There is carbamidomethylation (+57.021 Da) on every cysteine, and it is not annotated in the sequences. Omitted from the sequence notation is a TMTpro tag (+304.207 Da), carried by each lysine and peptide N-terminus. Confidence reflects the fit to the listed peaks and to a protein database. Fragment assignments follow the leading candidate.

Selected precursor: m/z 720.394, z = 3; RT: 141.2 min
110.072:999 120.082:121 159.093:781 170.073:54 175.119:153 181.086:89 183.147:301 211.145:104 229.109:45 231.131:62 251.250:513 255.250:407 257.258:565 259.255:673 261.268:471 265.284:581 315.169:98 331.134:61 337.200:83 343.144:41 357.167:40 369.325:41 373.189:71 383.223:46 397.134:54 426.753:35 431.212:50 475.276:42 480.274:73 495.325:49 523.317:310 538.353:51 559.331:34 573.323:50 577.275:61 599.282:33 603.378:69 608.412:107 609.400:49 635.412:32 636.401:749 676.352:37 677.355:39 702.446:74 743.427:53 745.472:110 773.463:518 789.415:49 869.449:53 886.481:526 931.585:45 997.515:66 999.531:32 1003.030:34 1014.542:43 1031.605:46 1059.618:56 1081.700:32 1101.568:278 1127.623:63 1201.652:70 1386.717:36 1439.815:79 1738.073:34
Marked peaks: y1+ at 175.12, y4+ at 577.28, y5+ at 676.35, y7+ at 886.48, y8+ at 1014.54, y9+ at 1101.57, y11+ at 1386.72, b2+ at 523.32, b3+ at 636.40, b4+ at 773.46, b5++ at 480.27, b7++ at 573.32, y7-NH3+ at 869.45, y8-NH3+ at 997.52, b7-H2O+ at 1127.62, a2+ at 495.33, a3+ at 608.41, int(PL-CO) at 183.15, int(PL) at 211.15, int(WVS) at 373.19, int(PLVCE) at 599.28, imm. H at 110.07, imm. F at 120.08, imm. W at 159.09
Best hit: AFIHWVSQPLVCEIR [0.99]
Modifications: only the fixed ones
Elemental formula: C94[13C]7H156N24[15N]2O24S

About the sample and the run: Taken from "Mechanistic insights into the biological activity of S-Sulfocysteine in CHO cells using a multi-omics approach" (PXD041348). The origin of the sample is Cricetulus griseus. The proteins had been digested by trypsin. For these measurements the instrument was timsTOF Pro.